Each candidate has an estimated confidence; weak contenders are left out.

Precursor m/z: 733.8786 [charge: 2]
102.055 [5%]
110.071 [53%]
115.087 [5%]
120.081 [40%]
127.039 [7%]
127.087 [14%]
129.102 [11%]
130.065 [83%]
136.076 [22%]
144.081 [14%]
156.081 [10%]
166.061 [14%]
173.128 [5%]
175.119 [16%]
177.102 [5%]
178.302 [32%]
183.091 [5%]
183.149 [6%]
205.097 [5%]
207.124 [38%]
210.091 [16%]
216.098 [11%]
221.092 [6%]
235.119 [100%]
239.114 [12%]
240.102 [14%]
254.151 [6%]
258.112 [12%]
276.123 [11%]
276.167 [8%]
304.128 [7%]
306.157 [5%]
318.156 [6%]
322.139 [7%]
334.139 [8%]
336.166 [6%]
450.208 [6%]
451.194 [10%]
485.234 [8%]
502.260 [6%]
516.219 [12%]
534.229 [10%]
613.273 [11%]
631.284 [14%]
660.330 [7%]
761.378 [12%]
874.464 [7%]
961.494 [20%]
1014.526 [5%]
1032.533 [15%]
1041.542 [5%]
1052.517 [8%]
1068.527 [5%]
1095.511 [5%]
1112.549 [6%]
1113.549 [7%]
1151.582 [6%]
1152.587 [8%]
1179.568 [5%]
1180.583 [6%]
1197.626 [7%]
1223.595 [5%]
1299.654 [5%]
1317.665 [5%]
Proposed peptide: YGTLASLTSAPETR 0.99
Chemical formula: C63H103N17O23 | Mass error: +0.9 ppm | Explained intensity: 18% | Backbone bonds with an ion: 10 of 13 | Protein's organism: Scylla paramamosain | Measured neutral mass: 1465.743 Da
Fragment matches: {"imm(Y)": 136.076, "y9+": 961.494, "y1+": 175.119, "y10+": 1032.533, "y7+": 761.378, "y4-NH3+": 485.234, "y2+": 276.167, "y6+": 660.330, "y8+": 874.464, "b3+": 322.139, "b3-H2O+": 304.128, "b2+": 221.092, "y4+": 502.260, "imm(E)": 102.055, "y10-H2O+": 1014.526}

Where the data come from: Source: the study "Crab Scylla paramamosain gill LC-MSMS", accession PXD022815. This sample is of Scylla paramamosain origin. Proteins were proteolysed with trypsin. MS2 spectra: HCD, acquired on Orbitrap Fusion Lumos.